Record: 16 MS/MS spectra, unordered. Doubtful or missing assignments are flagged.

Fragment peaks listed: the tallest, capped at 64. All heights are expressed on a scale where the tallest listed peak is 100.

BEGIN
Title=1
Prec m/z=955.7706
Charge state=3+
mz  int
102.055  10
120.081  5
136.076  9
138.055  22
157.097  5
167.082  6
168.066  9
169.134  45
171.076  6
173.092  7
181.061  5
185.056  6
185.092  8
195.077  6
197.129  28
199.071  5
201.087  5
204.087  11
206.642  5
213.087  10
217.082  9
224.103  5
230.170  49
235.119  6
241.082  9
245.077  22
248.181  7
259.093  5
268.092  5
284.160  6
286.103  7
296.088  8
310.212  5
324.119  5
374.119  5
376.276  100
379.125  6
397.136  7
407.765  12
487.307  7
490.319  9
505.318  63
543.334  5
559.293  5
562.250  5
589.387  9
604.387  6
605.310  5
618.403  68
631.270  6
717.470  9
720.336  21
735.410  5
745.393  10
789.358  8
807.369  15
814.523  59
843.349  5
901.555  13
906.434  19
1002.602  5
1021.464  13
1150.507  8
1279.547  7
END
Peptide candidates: not identified

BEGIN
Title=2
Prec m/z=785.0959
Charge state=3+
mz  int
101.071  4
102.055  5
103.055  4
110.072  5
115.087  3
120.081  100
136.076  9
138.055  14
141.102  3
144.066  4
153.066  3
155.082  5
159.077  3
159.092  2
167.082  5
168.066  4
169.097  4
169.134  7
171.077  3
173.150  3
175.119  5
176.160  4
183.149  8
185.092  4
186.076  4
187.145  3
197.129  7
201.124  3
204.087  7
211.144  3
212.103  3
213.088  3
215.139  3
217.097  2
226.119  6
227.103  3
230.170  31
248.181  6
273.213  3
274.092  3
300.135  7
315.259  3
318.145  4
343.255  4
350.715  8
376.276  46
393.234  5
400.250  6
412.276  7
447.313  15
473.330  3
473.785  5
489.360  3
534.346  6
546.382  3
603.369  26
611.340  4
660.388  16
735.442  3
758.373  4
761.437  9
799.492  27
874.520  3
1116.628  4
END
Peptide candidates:
1. [+229.1629]-YPLPVFSTFVLTGS[+79.9663]SAK[+229.1629] picked at isotope +1	90%
2. [+229.1629]-YPLPVFSTFVLTGSS[+79.9663]AK[+229.1629] picked at isotope +1	5%
Positional isomers that this scan does not fully resolve.
Labelled peaks under the best match: y1 +K[+229.1629] = 376.276 | y2 +A = 447.313 | y3 +S = 534.346 | y5 +GS[+79.9663] = 758.373 | b1 +[+229.1629]-Y = 393.234 | b3 +PL = 603.369 | b5 +PV = 799.492 | y5-H3PO4 = 660.388 | y6-H3PO4 = 761.437 | y7-H3PO4 = 874.520 | b8-H2O = 1116.628 | internal-TG = 159.077 | internal-PV-CO = 169.134 | internal-PL-CO = 183.149 | internal-LT-CO = 187.145 | internal-PV = 197.129 | internal-PL = 211.144 | internal-LT = 215.139 | F immonium = 120.081 | Y immonium = 136.076 | whole tag = 230.170

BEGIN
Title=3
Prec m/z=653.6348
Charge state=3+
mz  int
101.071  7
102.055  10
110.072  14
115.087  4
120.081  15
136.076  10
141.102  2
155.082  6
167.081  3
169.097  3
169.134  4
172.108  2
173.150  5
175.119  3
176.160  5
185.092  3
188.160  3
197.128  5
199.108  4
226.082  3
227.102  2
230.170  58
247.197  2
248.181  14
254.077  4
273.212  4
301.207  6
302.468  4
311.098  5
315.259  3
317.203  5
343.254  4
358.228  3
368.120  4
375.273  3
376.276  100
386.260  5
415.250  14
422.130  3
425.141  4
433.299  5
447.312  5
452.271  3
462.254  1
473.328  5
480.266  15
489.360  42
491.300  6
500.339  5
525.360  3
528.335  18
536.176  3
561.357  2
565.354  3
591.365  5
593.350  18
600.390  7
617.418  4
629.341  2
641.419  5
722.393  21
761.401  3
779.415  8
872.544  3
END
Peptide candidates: no reliable match

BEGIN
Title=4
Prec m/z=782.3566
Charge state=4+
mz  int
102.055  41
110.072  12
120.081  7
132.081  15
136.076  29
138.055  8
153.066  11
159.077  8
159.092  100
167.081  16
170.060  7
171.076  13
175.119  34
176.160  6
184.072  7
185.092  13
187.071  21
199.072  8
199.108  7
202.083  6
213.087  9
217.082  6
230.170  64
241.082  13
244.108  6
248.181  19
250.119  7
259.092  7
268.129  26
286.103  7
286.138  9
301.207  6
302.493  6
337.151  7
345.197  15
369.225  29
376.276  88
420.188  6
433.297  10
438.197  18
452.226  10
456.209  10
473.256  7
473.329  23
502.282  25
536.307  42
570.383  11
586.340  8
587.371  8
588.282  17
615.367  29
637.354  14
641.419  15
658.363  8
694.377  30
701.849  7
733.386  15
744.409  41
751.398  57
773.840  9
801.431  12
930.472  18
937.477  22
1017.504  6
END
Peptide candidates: no reliable match

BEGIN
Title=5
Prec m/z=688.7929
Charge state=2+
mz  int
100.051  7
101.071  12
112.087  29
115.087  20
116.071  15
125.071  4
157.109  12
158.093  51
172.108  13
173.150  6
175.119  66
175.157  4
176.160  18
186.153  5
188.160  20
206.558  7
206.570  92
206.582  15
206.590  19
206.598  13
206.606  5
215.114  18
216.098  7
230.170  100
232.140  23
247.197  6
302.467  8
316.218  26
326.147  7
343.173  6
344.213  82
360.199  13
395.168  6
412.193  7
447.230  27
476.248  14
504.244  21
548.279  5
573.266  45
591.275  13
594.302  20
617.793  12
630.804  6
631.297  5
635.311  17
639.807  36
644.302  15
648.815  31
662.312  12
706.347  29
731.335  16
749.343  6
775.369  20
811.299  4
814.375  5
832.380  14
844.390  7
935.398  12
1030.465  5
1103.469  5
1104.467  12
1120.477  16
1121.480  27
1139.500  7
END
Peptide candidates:
1. [+229.1629]-NC[+57.0215]S[+79.9663]ASTSQGR	85%
2. [+229.1629]-NC[+57.0215]SAS[+79.9663]TSQGR	10%
Positional isomers that this scan does not fully resolve.
Labelled peaks under the best match: y1 +R = 175.119 | y2 +G = 232.140 | y3 +Q = 360.199 | y4 +S = 447.230 | y5 +T = 548.279 | y6 +S = 635.311 | y7 +A = 706.347 | b1 +[+229.1629]-N = 344.213 | b2 +C[+57.0215] = 504.244 | y1-H2O = 157.109 | y1-NH3 = 158.093 | y2-NH3 = 215.114 | y3-NH3 = 343.173 | y8-H3PO4 = 775.369 | y9-H3PO4 = 935.398 | b3-H3PO4 = 573.266 | b4-H3PO4 = 644.302 | b5-H3PO4 = 731.335 | b5-H2O = 811.299 | b6-H3PO4 = 832.380 | a1 = 316.218 | a2 = 476.248 | precursor-H3PO4^2 = 639.807 | internal-SQ = 216.098 | Q immonium = 101.071 | R-NH3 immonium = 112.087 | whole tag = 230.170

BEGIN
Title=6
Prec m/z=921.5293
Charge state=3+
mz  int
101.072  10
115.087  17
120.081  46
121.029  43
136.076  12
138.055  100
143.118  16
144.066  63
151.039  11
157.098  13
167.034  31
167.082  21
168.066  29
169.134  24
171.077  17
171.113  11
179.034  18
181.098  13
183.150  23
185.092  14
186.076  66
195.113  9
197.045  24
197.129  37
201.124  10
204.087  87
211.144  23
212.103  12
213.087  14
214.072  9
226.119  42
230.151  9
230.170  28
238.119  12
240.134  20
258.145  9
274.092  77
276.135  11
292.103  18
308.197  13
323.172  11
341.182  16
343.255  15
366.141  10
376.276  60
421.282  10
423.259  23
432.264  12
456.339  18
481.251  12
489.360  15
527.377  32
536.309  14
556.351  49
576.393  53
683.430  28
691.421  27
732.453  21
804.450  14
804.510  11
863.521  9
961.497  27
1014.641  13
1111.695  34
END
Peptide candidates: not identified

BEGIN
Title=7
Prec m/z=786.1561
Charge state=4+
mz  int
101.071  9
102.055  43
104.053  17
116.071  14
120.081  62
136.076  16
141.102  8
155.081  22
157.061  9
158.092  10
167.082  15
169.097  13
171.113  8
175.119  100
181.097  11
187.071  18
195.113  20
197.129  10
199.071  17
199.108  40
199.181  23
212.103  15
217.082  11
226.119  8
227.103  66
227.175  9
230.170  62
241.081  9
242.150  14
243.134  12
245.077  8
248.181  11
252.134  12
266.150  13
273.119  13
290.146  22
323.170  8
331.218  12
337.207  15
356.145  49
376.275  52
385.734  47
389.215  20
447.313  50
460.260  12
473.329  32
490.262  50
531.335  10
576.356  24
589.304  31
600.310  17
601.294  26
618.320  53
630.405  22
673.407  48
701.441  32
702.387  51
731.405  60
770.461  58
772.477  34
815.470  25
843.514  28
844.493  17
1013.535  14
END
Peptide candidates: unknown

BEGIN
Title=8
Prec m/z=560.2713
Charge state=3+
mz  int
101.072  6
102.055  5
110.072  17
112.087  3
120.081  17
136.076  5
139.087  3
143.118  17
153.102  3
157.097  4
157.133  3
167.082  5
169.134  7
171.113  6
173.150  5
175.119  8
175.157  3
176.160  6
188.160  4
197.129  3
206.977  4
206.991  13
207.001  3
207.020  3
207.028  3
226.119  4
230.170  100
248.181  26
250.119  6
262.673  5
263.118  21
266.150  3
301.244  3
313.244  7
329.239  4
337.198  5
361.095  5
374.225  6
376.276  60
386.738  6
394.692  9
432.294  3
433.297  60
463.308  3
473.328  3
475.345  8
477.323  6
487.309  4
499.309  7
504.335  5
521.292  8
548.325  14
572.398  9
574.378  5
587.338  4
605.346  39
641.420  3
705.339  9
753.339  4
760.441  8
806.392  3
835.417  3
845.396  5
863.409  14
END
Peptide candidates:
1. [+229.1629]-GSFS[+79.9663]DTGLGDGK[+229.1629]	70%
2. [+229.1629]-GSFSDT[+79.9663]GLGDGK[+229.1629]	25%
Positional isomers that this scan does not fully resolve.
Labelled peaks under the best match: y1 +K[+229.1629] = 376.276 | y2 +G = 433.297 | y3 +D = 548.325 | y4 +G = 605.346 | b2 +[+229.1629]-GS = 374.225 | b3 +F = 521.292 | y3-NH3^2 = 266.150 | y4-H2O = 587.338 | b5-H3PO4 = 705.339 | b6-H3PO4 = 806.392 | b7-H3PO4 = 863.409 | F immonium = 120.081 | whole tag = 230.170

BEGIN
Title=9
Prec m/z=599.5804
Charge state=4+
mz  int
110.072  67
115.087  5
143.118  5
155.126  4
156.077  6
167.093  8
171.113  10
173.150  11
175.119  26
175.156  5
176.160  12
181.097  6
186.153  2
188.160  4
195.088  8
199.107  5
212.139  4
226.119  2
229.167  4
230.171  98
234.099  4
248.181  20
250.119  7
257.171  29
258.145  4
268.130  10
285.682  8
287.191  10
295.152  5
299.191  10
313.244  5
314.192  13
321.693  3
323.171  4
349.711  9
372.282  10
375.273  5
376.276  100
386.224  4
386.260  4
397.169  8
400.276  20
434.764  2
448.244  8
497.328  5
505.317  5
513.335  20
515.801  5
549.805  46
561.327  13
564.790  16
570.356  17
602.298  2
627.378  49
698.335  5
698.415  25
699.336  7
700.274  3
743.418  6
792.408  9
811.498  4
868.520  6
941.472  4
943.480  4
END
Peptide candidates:
1. [+229.1629]-S[+79.9663]SSEAK[+229.1629]PTSLGLAGGHK[+229.1629] picked at isotope +1	85%
2. [+229.1629]-SS[+79.9663]SEAK[+229.1629]PTSLGLAGGHK[+229.1629] picked at isotope +1	10%
Positional isomers that this scan does not fully resolve.
Labelled peaks under the best match: y1 +K[+229.1629] = 376.276 | y2 +H = 513.335 | y2^2 = 257.171 | y3 +G = 570.356 | y3^2 = 285.682 | y4 +G = 627.378 | y4^2 = 314.192 | y5 +A = 698.415 | y5^2 = 349.711 | y6 +L = 811.498 | y7 +G = 868.520 | y7^2 = 434.764 | b1 +[+229.1629]-S[+79.9663] = 397.169 | b4 +SSE = 700.274 | b6^2 +AK[+229.1629] = 564.790 | b11^2 = 792.408 | b2-H3PO4 = 386.224 | b4-H3PO4 = 602.298 | b6-H3PO4^2 = 515.801 | b11-H3PO4^2 = 743.418 | internal-LG-CO = 143.118 | internal-GH-CO = 167.093 | internal-LG = 171.113 | internal-PT-H2O = 181.097 | internal-GH = 195.088 | internal-PT = 199.107 | internal-SLG = 258.145 | H immonium = 110.072 | whole tag = 230.171

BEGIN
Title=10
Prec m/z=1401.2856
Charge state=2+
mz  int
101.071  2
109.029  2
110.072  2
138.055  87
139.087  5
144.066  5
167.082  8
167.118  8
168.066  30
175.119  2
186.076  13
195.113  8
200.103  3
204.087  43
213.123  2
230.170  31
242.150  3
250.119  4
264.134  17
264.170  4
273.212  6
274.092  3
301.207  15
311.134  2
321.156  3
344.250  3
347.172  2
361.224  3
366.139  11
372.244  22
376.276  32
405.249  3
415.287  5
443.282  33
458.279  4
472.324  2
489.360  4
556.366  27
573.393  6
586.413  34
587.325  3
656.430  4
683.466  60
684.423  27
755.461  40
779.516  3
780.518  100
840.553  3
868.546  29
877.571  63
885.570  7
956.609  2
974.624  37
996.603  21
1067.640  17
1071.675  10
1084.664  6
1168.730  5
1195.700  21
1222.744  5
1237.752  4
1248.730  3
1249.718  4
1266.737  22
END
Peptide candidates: unknown

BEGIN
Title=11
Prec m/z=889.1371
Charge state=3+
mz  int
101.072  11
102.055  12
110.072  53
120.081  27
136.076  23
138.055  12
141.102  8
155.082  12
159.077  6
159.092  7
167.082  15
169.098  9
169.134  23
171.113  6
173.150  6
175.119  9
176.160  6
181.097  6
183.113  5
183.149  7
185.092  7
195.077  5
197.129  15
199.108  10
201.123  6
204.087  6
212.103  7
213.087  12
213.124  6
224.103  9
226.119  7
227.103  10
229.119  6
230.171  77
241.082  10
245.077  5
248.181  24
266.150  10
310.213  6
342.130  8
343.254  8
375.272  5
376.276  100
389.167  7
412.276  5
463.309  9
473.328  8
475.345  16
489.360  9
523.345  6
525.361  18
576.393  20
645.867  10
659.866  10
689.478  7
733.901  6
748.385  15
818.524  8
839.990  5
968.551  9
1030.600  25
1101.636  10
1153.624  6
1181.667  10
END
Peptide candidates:
1. [+229.1629]-WRVS[+79.9663]LDVNHFAPDELTVK[+229.1629] picked at isotope +1	99%
Labelled peaks: y1 +K[+229.1629] = 376.276 | y2 +V = 475.345 | y3 +T = 576.393 | y4 +L = 689.478 | y5 +E = 818.524 | y7 +PD = 1030.600 | y8 +A = 1101.636 | b6-H3PO4 = 968.551 | b8-H3PO4 = 1181.667 | b9-H3PO4^2 = 659.866 | internal-PDE = 342.130 | E immonium = 102.055 | H immonium = 110.072 | F immonium = 120.081 | W immonium = 159.092 | whole tag = 230.171

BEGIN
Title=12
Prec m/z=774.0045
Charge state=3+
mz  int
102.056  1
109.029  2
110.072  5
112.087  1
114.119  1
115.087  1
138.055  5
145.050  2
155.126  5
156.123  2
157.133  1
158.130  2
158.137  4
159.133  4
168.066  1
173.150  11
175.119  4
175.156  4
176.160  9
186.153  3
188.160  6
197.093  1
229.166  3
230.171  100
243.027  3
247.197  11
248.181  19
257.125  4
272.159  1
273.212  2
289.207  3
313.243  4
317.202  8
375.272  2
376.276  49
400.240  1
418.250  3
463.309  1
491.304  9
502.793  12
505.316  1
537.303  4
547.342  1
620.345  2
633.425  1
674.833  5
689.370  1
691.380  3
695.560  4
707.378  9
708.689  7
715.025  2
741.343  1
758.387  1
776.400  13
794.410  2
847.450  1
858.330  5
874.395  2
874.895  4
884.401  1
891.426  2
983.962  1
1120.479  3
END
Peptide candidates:
1. [+229.1629]-STGK[+229.1629]GDS[+79.9663]C[+57.0215]DS[+79.9663]SEDK[+229.1629]	85%
2. [+229.1629]-STGK[+229.1629]GDS[+79.9663]C[+57.0215]DSS[+79.9663]EDK[+229.1629]	15%
Positional isomers that this scan does not fully resolve.
Labelled peaks under the best match: y1 +K[+229.1629] = 376.276 | y2 +D = 491.304 | y3 +E = 620.345 | y4 +S = 707.378 | b1 +[+229.1629]-S = 317.202 | b2 +T = 418.250 | b6^2 = 502.793 | y4-H2O = 689.370 | y5-H3PO4 = 776.400 | y6-H3PO4 = 891.426 | b2-H2O = 400.240 | b7-H3PO4^2 = 537.303 | b9-H3PO4^2 = 674.833 | a1 = 289.207 | precursor-H3PO4^3 = 741.343 | E immonium = 102.056 | whole tag = 230.171

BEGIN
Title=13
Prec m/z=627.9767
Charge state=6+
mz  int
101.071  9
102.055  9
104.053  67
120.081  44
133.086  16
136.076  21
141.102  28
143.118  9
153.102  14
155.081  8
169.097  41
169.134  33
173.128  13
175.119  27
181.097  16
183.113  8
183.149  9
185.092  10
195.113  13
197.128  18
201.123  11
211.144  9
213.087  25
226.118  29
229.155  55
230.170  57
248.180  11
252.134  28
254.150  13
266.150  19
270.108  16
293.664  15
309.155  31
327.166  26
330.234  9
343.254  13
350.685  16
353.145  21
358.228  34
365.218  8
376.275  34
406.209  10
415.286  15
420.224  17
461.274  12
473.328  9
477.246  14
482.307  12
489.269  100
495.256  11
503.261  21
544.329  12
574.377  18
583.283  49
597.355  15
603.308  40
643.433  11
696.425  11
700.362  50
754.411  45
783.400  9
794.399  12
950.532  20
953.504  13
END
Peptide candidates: no reliable match

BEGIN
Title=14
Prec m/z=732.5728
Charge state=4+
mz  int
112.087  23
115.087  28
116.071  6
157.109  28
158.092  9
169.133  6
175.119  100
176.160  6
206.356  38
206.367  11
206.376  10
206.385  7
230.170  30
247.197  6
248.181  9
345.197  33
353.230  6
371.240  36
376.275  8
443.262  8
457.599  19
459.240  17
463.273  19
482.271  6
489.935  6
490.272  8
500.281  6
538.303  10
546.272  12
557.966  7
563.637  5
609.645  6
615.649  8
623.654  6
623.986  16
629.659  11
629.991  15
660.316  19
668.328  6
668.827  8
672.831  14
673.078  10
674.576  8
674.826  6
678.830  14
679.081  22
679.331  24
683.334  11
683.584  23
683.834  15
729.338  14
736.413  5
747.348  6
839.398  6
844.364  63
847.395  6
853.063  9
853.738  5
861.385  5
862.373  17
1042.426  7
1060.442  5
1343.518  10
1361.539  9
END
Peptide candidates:
1. [+229.1629]-DNSNS[+79.9663]DS[+79.9663]EGEDRRPAGPPREPVR picked at isotope +1	99%
Labelled peaks: y1 +R = 175.119 | y3 +PV = 371.240 | y4 +E = 500.281 | y10^2 = 538.303 | y12^3 +RR = 463.273 | y15^3 +GED = 563.637 | b1 +[+229.1629]-D = 345.197 | b2 +N = 459.240 | b3 +S = 546.272 | b4 +N = 660.316 | y1-H2O = 157.109 | y1-NH3 = 158.092 | y3-H2O = 353.230 | y4-H2O = 482.271 | y6-NH3 = 736.413 | b5-H3PO4 = 729.338 | b6-H3PO4 = 844.364 | R-NH3 immonium = 112.087 | whole tag = 230.170

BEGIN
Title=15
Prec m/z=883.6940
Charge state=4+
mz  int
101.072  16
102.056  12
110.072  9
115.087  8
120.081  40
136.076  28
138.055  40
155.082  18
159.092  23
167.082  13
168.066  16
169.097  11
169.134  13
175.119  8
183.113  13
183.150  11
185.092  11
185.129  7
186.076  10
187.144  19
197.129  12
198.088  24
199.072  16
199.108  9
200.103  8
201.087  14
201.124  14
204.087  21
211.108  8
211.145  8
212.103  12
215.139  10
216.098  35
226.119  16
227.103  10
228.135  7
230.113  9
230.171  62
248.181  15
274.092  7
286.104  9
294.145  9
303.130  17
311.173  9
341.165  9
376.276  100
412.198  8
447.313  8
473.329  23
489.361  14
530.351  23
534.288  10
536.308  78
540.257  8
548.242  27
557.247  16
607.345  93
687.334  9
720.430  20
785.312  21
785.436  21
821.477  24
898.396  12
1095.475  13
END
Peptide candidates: unknown

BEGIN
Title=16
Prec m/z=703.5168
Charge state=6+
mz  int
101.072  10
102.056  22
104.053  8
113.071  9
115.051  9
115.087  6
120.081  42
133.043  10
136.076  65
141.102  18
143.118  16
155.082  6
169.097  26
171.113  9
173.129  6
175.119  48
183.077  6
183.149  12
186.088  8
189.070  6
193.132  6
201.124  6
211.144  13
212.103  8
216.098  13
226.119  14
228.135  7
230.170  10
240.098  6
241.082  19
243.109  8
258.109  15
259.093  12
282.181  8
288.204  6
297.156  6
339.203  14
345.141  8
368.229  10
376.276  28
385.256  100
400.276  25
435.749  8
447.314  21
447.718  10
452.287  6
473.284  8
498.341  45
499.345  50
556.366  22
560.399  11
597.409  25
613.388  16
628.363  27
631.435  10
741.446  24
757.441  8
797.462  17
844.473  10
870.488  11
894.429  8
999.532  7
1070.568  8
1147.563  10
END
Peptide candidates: no peptide assigned

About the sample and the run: The sample was sourced from Homo sapiens. MS/MS acquired on Q Exactive.